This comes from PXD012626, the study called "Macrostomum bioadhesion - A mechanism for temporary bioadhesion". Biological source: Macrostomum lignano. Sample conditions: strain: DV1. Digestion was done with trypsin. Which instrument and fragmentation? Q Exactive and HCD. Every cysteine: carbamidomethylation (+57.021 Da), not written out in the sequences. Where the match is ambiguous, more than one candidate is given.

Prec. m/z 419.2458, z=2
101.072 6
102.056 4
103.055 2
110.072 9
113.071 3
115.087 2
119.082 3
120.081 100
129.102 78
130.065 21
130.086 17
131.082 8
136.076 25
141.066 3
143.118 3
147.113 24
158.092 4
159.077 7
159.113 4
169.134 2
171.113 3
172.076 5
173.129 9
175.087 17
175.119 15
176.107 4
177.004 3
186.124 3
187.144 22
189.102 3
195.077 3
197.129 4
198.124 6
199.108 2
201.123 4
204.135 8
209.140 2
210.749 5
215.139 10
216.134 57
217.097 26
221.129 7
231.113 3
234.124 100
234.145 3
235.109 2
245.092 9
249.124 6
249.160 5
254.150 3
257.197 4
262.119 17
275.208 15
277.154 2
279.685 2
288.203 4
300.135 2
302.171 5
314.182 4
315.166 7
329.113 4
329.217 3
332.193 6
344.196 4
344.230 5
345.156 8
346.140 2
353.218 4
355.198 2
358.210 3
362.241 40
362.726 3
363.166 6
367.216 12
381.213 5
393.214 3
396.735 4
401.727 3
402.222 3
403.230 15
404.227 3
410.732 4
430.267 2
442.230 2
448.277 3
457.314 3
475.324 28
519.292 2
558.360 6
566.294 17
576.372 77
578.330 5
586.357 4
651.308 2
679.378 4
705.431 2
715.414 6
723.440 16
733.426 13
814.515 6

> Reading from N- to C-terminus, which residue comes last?
Lysine, i.e. K.

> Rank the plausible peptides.
1) NFTISKK, firm

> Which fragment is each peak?
120.08 immonium F; 129.10 y1-H2O; 130.09 y1-NH3; 147.11 y1; 173.13 internal IS-CO; 187.14 internal TI-CO; 197.13 internal TI-H2O; 198.12 internal SK-H2O; 201.12 internal IS; 215.14 internal TI; 216.13 internal SK; 221.13 internal FT-CO; 231.11 internal FT-H2O; 234.12 a2; 245.09 b2-NH3; 249.12 internal FT; 257.20 y2-H2O; 262.12 b2; 275.21 y2; 279.69 y5-H2O^2+; 302.17 internal TIS; 329.22 internal ISK; 344.23 y3-H2O; 345.16 b3-H2O; 346.14 b3-NH3; 353.22 y6-H2O^2+; 362.24 y3; 363.17 b3; 410.73 precursor-NH3^2+; 430.27 internal TISK; 457.31 y4-H2O; 475.32 y4; 558.36 y5-H2O; 576.37 y5; 705.43 y6-H2O; 723.44 y6
Another precursor seems to contribute: ASLYAQGK (2+, m/z 419.23): 159.08 b2; 204.14 y2; 332.19 y3; 403.23 y4; 566.29 y5; 679.38 y6